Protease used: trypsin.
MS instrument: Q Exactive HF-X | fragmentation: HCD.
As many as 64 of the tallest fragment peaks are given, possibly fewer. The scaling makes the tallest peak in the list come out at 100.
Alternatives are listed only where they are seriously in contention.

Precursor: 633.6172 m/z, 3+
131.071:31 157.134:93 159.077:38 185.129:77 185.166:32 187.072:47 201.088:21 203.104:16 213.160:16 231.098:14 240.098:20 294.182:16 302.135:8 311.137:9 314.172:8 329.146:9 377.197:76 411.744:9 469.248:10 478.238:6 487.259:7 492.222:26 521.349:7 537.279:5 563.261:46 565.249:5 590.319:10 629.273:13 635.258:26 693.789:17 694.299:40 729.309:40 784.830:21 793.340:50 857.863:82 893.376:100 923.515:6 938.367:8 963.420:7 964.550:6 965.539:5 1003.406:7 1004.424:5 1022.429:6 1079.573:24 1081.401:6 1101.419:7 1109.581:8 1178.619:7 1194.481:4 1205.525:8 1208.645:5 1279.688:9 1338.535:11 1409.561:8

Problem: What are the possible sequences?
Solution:
* LAEQAERYDEMADAMR | 99%

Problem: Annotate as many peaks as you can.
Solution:
157.13 → a2
159.08 → internal AD-CO
185.13 → b2
187.07 → internal AD
201.09 → internal AE
311.14 → internal AEQ-H2O
314.17 → b3
329.15 → internal AEQ
377.20 → y3
492.22 → y4
563.26 → y5
629.27 → y10++
693.79 → y11++
694.30 → y6
729.31 → y12++
784.83 → y13-NH3++
793.34 → y13++
857.86 → y14++
893.38 → y15++
938.37 → y8
1101.42 → y9
1205.53 → b10

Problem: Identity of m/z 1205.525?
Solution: m/z 1205.525 is identified as b10, representing the first 10 residues (LAEQAERYDE), charge 1+.

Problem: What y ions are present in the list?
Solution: y3, y4, y5, y6, y8, y9, y10, y11, y12, y13, y14 and y15.

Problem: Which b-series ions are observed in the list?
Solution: b2, b3 and b10.